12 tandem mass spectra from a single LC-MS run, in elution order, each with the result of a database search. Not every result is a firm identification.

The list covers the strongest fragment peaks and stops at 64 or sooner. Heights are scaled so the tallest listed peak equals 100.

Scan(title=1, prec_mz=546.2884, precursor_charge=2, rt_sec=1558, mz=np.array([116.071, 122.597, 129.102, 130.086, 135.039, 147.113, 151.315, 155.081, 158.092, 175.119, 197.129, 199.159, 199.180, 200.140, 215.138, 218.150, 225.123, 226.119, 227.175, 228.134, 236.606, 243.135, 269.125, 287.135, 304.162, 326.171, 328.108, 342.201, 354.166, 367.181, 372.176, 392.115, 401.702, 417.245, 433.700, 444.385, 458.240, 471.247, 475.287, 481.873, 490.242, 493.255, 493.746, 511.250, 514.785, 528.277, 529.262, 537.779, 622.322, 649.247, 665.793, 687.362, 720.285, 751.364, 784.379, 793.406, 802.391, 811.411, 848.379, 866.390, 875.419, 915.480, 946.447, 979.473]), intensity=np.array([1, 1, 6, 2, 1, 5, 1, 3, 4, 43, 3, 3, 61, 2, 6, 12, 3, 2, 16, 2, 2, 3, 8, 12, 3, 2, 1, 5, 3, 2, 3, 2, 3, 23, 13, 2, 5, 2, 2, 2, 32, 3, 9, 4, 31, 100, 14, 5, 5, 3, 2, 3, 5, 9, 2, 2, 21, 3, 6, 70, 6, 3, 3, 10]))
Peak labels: -
Putative peptide: no peptide assigned
A peptide near this m/z would explain some peaks: IIDEM(ox)KEAK/2 at m/z 546.78, with 147.113 is y1, 218.150 is y2, 227.175 is b2, 342.201 is b3, 471.247 is b4, 475.287 is y4, 622.322 is y5, 751.364 is y6, 866.390 is y7, 875.419 is b7, 979.473 is y8

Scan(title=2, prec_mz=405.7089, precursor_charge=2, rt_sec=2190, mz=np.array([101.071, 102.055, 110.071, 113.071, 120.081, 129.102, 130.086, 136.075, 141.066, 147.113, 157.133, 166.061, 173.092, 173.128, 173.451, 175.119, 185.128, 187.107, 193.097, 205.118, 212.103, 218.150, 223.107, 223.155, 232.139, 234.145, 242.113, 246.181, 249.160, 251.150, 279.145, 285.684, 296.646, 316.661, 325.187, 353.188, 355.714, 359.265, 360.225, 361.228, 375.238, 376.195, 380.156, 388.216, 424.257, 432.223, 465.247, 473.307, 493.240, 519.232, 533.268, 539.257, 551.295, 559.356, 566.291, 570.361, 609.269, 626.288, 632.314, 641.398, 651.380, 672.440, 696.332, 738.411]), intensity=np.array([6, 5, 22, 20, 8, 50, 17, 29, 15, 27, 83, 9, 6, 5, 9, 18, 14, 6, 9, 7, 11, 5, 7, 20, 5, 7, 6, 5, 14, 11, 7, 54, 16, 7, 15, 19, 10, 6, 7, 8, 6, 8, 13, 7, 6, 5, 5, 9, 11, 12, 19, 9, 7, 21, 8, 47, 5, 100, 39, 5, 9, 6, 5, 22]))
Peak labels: 175.119 is y1, 376.195 is y3, 539.257 is y4, 626.288 is y5, 185.128 is b2, 157.133 is a2, 136.075 is immonium Y
Putative peptide: AISYNSR (prob. 40%)

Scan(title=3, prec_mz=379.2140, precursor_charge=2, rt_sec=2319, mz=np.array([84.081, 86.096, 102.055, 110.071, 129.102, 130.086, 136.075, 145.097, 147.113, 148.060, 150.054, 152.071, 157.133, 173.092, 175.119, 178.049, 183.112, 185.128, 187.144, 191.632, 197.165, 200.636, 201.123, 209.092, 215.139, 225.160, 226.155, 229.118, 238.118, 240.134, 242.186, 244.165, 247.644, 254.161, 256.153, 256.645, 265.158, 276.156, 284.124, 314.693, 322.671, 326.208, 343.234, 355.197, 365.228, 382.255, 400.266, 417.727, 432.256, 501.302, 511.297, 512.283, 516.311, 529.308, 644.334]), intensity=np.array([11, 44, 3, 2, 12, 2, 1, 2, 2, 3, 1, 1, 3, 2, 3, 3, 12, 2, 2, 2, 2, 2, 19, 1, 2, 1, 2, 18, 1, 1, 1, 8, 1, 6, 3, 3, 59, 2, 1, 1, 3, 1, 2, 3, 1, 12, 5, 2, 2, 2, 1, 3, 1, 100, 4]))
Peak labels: -
Putative peptide: no reliable match

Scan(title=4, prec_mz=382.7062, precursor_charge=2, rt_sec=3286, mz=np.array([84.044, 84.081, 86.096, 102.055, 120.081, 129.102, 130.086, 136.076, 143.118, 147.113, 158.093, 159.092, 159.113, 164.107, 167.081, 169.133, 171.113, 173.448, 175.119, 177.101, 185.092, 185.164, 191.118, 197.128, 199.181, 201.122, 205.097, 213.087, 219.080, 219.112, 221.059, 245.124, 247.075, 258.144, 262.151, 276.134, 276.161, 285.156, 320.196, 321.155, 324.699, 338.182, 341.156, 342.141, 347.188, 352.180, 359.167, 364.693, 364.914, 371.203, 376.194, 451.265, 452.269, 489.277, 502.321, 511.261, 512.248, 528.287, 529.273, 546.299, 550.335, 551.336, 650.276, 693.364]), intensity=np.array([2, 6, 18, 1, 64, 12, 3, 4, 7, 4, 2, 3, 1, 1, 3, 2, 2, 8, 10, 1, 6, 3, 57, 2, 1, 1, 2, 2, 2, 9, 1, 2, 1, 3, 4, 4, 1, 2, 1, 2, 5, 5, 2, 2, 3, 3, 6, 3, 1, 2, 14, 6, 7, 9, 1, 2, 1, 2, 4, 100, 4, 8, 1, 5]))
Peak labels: 175.119 is y1, 262.151 is y2, 376.194 is y3, 489.277 is y4, 546.299 is y5, 693.364 is y6, 347.188 is y6 2+, 219.112 is b2, 276.134 is b3, 158.093 is y1-NH3, 245.124 is y2-NH3, 359.167 is y3-NH3, 528.287 is y5-H2O, 529.273 is y5-NH3, 338.182 is y6-H2O 2+, 371.203 is b4-H2O, 191.118 is a2, 143.118 is GI-CO internal, 171.113 is GI internal, 177.101 is FG-CO internal, 205.097 is FG internal, 285.156 is GIN internal, 86.096 is immonium L/I, 120.081 is immonium F
Putative peptide: AFGINSR (prob. 95%)
Modified residues: none

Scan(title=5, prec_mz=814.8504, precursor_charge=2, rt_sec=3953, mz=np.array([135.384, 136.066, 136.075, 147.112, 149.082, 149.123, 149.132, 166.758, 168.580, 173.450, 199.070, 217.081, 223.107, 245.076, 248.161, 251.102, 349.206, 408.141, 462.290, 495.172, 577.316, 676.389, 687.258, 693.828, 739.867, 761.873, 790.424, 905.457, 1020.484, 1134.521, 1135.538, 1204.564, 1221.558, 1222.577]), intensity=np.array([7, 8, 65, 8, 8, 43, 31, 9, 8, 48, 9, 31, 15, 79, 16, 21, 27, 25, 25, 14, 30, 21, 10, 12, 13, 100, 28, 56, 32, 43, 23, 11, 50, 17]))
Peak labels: -
Putative peptide: unassigned

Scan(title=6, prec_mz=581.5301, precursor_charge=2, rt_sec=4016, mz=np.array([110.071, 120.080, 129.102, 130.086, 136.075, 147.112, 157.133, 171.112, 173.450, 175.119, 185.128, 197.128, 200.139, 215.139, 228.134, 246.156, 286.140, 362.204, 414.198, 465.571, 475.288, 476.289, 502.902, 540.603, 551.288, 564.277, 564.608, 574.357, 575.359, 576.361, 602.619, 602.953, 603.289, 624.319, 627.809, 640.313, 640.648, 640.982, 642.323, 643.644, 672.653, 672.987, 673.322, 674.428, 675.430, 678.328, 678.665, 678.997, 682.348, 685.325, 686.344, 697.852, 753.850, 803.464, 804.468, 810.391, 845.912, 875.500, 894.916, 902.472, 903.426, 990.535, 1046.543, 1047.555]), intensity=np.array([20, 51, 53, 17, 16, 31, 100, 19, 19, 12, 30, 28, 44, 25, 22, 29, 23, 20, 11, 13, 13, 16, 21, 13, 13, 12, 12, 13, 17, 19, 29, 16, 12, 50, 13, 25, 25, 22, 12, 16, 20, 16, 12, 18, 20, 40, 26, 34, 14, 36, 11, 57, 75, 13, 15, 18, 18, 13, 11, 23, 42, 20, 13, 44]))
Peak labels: -
Putative peptide: not identified

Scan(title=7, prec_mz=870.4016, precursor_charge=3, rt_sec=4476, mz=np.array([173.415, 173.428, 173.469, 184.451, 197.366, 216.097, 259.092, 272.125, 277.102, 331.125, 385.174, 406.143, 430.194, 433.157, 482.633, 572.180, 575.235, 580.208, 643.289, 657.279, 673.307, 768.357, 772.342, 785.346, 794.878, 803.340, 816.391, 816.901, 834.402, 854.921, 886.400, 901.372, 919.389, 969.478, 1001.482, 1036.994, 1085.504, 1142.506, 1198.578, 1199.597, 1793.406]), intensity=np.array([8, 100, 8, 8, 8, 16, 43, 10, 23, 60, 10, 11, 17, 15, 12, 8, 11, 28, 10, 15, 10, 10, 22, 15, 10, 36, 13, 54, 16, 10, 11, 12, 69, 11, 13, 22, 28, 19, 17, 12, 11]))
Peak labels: -
Putative peptide: none found

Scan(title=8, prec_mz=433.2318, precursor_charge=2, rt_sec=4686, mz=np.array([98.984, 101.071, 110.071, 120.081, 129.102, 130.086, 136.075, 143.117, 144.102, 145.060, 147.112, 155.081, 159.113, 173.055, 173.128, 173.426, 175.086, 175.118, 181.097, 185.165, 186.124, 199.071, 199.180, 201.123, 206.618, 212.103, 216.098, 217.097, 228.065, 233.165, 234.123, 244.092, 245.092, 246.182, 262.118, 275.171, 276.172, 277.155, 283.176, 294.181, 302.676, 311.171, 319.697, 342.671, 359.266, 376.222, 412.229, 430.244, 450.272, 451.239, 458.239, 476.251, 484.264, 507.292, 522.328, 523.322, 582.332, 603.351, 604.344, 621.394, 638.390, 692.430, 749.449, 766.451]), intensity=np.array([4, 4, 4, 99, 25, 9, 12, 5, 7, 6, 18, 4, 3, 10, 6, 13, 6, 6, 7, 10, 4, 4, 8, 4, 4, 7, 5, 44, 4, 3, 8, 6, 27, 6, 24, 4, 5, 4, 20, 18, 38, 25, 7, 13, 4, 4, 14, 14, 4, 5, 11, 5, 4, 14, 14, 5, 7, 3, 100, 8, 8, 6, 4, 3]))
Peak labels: 147.112 is y1, 294.181 is y2, 450.272 is y4, 507.292 is y5, 604.344 is y6, 302.676 is y6 2+, 262.118 is b2, 129.102 is y1-H2O, 130.086 is y1-NH3, 276.172 is y2-H2O, 277.155 is y2-NH3, 376.222 is y3-NH3, 245.092 is b2-NH3, 234.123 is a2, 155.081 is PG internal, 212.103 is NP internal, 311.171 is PGGV internal, 458.239 is PGGVF internal, 120.081 is immonium F
Putative peptide: FNPGGVFK (prob. 90%)
Modified residues: none
Protein match: Pyridoxal-dependent decarboxylase, pyridoxal binding domain protein (CLOSTASPAR_01469, C0CWU8)
Residues: 151-158

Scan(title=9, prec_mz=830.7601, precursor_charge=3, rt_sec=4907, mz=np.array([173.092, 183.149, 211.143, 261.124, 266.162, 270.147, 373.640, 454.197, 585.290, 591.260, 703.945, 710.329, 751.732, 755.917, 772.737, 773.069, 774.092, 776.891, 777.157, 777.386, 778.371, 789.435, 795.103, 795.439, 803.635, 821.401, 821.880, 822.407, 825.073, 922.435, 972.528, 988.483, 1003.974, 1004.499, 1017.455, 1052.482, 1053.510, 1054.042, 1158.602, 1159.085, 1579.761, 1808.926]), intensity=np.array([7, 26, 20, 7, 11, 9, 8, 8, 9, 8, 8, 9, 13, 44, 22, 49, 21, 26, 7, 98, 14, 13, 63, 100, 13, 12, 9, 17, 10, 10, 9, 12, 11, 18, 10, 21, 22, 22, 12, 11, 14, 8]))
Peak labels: -
Putative peptide: unassigned

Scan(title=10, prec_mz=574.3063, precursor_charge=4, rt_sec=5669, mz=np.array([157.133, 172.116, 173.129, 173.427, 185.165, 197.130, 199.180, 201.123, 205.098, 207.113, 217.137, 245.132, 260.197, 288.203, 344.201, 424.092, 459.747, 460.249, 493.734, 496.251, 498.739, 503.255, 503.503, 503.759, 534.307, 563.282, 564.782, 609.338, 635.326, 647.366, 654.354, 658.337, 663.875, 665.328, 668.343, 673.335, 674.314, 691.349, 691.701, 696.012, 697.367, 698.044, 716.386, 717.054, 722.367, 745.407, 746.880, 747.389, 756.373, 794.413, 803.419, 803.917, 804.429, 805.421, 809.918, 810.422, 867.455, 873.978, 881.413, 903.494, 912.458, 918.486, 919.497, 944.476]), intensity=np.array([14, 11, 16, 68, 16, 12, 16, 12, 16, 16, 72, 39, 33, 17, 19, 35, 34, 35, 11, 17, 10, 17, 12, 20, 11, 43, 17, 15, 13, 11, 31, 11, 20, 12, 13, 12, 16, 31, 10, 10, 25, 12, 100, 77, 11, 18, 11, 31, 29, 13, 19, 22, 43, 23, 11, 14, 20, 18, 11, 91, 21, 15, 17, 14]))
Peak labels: 260.197 is y2, 663.875 is y12 2+, 745.407 is y13 2+, 809.918 is y14 2+, 873.978 is y15 2+, 654.354 is y17 3+, 697.367 is y18 3+, 716.386 is y19 3+, 205.098 is b2, 805.421 is b7, 746.880 is b13 2+, 803.419 is b14 2+, 867.455 is b15 2+, 794.413 is b14-H2O 2+, 803.917 is b14 2+ M+1, 810.422 is y14 2+ M+1
Putative peptide: FGETIKEYAARPELQVSDLK (prob. 98%)
Modified residues: none
Protein match: Mannitol dehydrogenase domain protein (CLOSTASPAR_03582, C0D2U3)
Residues: 493-512

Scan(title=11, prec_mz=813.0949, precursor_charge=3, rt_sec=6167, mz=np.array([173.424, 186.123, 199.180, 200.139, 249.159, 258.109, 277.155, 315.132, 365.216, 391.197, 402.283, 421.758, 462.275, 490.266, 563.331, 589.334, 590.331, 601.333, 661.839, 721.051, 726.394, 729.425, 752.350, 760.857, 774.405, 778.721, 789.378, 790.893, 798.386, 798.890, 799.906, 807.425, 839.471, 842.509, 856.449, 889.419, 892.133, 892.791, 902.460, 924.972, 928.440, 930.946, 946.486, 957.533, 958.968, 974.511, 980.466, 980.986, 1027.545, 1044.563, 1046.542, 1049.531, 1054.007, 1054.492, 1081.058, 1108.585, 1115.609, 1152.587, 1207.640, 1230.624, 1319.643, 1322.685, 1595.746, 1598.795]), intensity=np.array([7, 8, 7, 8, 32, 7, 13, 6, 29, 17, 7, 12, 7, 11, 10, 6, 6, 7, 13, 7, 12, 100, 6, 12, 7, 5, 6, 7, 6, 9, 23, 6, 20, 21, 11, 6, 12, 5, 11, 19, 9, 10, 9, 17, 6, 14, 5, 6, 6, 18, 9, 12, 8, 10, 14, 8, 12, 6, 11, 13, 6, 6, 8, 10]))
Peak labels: -
Putative peptide: not identified

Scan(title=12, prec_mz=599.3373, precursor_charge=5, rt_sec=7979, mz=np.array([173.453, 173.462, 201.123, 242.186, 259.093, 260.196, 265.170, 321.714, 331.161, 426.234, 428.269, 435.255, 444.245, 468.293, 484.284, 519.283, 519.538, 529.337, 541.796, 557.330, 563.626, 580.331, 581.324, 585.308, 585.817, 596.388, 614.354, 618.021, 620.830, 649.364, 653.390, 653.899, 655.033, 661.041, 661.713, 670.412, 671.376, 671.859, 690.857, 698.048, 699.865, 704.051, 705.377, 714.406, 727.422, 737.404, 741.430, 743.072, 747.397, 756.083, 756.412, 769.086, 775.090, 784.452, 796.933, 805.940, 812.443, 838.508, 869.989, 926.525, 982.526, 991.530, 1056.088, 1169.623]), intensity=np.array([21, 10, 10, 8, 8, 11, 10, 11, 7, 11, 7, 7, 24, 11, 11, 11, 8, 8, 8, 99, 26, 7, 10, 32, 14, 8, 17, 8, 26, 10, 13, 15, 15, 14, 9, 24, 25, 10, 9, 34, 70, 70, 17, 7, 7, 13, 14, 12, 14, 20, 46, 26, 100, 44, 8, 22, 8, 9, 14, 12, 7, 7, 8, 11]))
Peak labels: -
Putative peptide: unassigned

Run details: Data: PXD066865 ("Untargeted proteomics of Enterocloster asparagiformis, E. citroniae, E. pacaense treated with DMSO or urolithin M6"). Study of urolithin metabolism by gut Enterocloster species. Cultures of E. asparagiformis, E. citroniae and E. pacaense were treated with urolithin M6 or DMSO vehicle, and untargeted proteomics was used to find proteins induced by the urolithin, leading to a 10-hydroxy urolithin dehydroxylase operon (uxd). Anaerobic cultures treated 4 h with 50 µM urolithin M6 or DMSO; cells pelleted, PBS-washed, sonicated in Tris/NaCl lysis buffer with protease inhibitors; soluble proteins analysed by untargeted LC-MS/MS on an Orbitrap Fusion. Digestion protease: trypsin. The spectra were recorded on Orbitrap Fusion.